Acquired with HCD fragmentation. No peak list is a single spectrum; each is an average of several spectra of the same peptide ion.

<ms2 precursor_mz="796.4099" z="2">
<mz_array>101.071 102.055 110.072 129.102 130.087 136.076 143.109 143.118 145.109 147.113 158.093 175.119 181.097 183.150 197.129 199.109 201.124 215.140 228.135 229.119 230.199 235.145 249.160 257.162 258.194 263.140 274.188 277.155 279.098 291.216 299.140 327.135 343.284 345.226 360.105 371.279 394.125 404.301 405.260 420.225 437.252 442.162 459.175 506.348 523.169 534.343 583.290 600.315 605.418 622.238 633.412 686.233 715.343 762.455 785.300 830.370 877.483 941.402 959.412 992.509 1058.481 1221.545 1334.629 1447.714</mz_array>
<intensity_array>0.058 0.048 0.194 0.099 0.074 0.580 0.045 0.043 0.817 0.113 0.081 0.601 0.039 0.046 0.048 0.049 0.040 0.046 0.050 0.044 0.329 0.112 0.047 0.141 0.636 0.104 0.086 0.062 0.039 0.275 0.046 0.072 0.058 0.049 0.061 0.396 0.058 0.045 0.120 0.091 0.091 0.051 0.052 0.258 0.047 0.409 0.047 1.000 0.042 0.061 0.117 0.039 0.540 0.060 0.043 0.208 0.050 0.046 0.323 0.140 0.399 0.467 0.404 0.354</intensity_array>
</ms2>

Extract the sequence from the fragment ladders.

The precursor at m/z 796.4099 with charge 2+ has a neutral mass of 1590.805 Da.

Reading the y ions from the C-terminus, with water plus a proton (19.018) as the start:
y1 175.119: +156.101 = R
y2 274.188: +99.069 = V
y3 437.252: +163.064 = Y
y4 600.315: +163.063 = Y
y5 715.343: +115.028 = D
y6 830.370: +115.027 = D
y7 959.412: +129.042 = E
y8 1058.481: +99.069 = V
y9 1221.545: +163.064 = Y
y10 1334.629: +113.084 = L/I
Last y ion to whole peptide (MH+): 257.18 = L/I with the terminal +144.10

From the N-terminus, the b series, with one proton (1.007) as its origin:
b1 258.194: +257.187 = L/I with the terminal +144.10
b2 371.279: +113.085 = L/I
b3 534.343: +163.064 = Y
b4 633.412: +99.069 = V
b5 762.455: +129.043 = E
b6 877.483: +115.028 = D
b7 992.509: +115.026 = D

Answer: the peptide is [+144.1021]-LLYVEDDYYVR, with calculated mass 1590.805 Da. The masses do not tell L from I, so that choice is not read from the ladders.

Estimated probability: 99%
Peaks accounted for: {"immonium E": 102.06, "immonium Y": 136.08, "whole tag": 145.11, "y1-NH3": 158.09, "y1": 175.12, "internal VE-CO": 201.12, "internal VE": 229.12, "a1": 230.20, "internal YV-CO": 235.15, "internal LY-CO": 249.16, "y2-NH3": 257.16, "b1": 258.19, "internal YV": 263.14, "y2": 274.19, "internal LY": 277.16, "internal DY": 279.10, "internal YY-CO": 299.14, "internal YY": 327.14, "a2": 343.28, "internal EDD": 360.11, "b2": 371.28, "internal DDY": 394.13, "y3-NH3": 420.23, "y3": 437.25, "internal DYY": 442.16, "internal VEDD": 459.18, "a3": 506.35, "internal EDDY": 523.17, "b3": 534.34, "y4-NH3": 583.29, "y4": 600.32, "a4": 605.42, "b4": 633.41, "y5": 715.34, "b5": 762.46, "y6": 830.37, "b6": 877.48, "y7-H2O": 941.40, "y7": 959.41, "b7": 992.51, "y8": 1058.48, "y9": 1221.55, "y10": 1334.63}